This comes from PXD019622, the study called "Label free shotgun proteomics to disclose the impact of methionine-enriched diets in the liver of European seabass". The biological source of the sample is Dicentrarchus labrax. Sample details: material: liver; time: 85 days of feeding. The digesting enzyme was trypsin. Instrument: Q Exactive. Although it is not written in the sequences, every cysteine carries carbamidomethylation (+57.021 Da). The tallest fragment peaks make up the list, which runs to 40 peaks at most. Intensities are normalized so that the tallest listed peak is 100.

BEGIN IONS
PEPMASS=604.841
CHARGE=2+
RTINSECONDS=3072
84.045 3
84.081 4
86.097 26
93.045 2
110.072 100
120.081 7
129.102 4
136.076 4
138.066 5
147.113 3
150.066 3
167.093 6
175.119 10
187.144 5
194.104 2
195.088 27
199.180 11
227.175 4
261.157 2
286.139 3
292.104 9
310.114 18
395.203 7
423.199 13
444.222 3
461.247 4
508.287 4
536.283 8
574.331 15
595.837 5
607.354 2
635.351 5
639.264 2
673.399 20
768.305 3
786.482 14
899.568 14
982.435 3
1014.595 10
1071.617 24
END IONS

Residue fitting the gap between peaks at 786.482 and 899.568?
The spacing comes out at 113.086. That corresponds to leucine or isoleucine (L/I), residue mass 113.084.

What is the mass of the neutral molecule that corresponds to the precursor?
Taking the proton mass 1.00728 off the m/z and then multiplying by 2 gives 1207.667 Da.

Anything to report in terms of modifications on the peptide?
The answer is no.

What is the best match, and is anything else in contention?
HGDLLVLNATR
Posterior probability: 99%
Other possibilities: nothing close

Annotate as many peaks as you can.
86.097 is immonium L/I, 110.072 is immonium H, 167.093 is a2, 175.119 is y1, 195.088 is b2, 199.180 is internal LL-CO, 227.175 is internal LL, 286.139 is internal GDL, 292.104 is b3-H2O, 310.114 is b3, 395.203 is a4, 423.199 is b4, 444.222 is y4-NH3, 461.247 is y4, 508.287 is a5, 536.283 is b5, 574.331 is y5, 595.837 is prec-H2O++, 607.354 is a6, 635.351 is b6, 673.399 is y6, 786.482 is y7, 899.568 is y8, 1014.595 is y9, 1071.617 is y10

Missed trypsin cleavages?
Count: 0.

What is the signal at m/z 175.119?
The m/z 175.119 peak is y1, meaning the last residue (R), charge 1+.

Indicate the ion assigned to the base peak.
The identity of the m/z 110.072 peak is immonium H: the immonium ion of histidine.

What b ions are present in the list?
b2, b3, b4, b5 and b6.